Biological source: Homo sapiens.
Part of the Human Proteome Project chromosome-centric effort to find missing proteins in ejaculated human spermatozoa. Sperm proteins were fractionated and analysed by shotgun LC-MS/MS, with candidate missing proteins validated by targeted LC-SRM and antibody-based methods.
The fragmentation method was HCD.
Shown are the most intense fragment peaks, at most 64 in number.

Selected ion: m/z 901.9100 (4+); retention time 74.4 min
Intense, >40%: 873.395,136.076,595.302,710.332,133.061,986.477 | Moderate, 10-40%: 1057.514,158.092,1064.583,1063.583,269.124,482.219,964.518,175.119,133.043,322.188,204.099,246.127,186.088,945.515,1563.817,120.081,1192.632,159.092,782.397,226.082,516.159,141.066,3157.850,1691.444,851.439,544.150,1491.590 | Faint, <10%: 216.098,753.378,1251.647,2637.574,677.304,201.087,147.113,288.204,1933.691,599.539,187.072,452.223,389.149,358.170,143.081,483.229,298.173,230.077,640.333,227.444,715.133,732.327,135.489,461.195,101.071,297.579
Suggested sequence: NATLSVHQLVEN[Deamidated]TDETYC[Carbamidomethyl]IDNEALYDIC[Carbamidomethyl]FR (0.40); or NATLSVHQLVENTDETYC[Carbamidomethyl]IDN[Deamidated]EALYDIC[Carbamidomethyl]FR (0.40); or NATLSVHQLVENTDETYC[Carbamidomethyl]IDNEALYDIC[Carbamidomethyl]FR with an M+1 precursor (0.05)
Fragment matches (best match): y1 175.119, y2 322.188, y3 482.219, y4 595.302, y5 710.332, y6 873.395, y7 986.477, y8 1057.514, b2 186.088, b8 851.439, b9 964.518, b10 1063.583, b11 1192.632, b3-H2O 269.124, a2 158.092, int(EA) 201.087, int(DN) 230.077, int(C[Carbamidomethyl]ID) 389.149, int(SVHQ) 452.223, Q immonium 101.071, F immonium 120.081, C(cam) immonium 133.043, Y immonium 136.076, b10 13C 1064.583